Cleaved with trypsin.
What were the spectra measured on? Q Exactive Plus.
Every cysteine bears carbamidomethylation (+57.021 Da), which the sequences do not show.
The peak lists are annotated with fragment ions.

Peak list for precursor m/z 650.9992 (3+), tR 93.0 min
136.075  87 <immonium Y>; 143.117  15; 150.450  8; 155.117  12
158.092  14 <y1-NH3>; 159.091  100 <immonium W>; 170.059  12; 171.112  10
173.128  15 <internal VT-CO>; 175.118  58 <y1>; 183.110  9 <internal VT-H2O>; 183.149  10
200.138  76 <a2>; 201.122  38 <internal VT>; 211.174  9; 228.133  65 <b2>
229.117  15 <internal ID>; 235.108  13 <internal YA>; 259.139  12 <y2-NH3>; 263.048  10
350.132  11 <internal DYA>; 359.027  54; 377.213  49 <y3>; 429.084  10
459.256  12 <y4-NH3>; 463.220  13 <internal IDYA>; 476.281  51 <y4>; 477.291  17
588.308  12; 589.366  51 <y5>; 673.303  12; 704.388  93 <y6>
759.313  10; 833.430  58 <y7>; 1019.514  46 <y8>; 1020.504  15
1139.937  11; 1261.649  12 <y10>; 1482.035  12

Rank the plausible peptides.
{"NIIDYALEWEDIVTTR": 0.99}

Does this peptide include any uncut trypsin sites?
No, none.